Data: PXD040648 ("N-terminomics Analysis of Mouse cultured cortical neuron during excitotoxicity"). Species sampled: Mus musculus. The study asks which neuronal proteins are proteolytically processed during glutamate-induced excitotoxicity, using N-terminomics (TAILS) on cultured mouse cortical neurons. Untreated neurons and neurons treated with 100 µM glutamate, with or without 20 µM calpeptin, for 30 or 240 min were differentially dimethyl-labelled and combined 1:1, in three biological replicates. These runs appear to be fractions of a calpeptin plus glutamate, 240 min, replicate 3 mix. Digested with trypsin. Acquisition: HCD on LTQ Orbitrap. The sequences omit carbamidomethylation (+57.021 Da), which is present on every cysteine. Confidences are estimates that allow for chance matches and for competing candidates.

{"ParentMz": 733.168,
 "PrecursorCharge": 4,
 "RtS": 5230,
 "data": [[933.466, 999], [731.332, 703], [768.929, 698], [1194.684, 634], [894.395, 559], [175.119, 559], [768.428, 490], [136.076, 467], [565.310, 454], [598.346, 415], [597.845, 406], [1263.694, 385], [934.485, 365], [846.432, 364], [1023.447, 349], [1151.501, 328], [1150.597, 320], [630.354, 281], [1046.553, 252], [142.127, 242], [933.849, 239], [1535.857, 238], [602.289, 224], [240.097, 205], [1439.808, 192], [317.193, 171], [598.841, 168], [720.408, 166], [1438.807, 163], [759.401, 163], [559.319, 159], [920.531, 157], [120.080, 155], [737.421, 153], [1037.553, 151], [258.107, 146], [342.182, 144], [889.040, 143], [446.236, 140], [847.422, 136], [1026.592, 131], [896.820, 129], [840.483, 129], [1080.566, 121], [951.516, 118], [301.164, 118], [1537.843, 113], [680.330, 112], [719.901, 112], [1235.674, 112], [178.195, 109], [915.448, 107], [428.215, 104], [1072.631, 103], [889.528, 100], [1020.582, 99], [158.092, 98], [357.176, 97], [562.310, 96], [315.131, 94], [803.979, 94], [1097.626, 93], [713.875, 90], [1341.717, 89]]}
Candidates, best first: {"(+32.06)-VLAQDVYAK(+32.06)DNLPPFPASVK(+32.06)DGYAVR": 0.40, "another sequence or form": 0.60}
Labelled peaks: immonium F 120.080 | immonium Y 136.076 | y1-NH3 158.092 | y1 175.119 | AQD internal 315.131 | PPF internal 342.182 | LAQD internal 428.215 | y5 565.310 | y11++ 597.845 | y11++ 13C 598.346 | y6 680.330 | y13++ 719.901 | y13++ 13C 720.408 | b13-H2O++ 737.421 | y14++ 768.428 | y14++ 13C 768.929 | y7 840.483 | y9 1026.592 | y10 1097.626 | y11 1194.684 | y13 1438.807 | y13 13C 1439.808 | y14 1535.857